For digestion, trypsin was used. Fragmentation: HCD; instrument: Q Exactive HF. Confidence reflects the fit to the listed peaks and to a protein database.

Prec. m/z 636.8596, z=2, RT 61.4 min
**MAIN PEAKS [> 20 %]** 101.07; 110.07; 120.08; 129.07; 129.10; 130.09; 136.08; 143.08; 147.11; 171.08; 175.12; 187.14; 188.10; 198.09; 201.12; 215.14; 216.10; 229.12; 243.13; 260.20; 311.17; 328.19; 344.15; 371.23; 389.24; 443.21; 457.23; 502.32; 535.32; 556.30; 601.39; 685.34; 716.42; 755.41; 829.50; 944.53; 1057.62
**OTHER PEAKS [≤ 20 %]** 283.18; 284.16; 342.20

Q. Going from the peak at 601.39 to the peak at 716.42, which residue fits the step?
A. Difference 115.03, in line with aspartate (D) (residue mass 115.03).

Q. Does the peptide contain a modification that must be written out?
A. No, nothing to report.

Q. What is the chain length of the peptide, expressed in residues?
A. It contains 11 residues.

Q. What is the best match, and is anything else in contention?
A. NTLDLDVLEIK (high, 99%)

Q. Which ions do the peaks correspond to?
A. [(147.11, "y1 +K"), (260.20, "y2 +I"), (389.24, "y3 +E"), (502.32, "y4 +L"), (601.39, "y5 +V"), (716.42, "y6 +D"), (829.50, "y7 +L"), (944.53, "y8 +D"), (1057.62, "y9 +L"), (216.10, "b2 +NT"), (129.10, "y1-H2O"), (130.09, "y1-NH3"), (371.23, "y3-H2O"), (198.09, "b2-H2O"), (311.17, "b3-H2O"), (188.10, "a2"), (187.14, "internal TL-CO"), (201.12, "internal LD-CO"), (215.14, "internal TL"), (229.12, "internal LD"), (243.13, "internal LE"), (328.19, "internal LDV"), (342.20, "internal LDL"), (344.15, "internal DLD"), (443.21, "internal DLDV"), (457.23, "internal LDLD")]

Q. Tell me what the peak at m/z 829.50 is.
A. Peak at m/z 829.50, assigned y7: the last 7 residues (LDVLEIK), charge 1+.

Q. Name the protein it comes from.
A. leucine--tRNA ligase (LeuRS, Q8MRF8), residues 1034 to 1044; it is shared, with other genes numbering 1.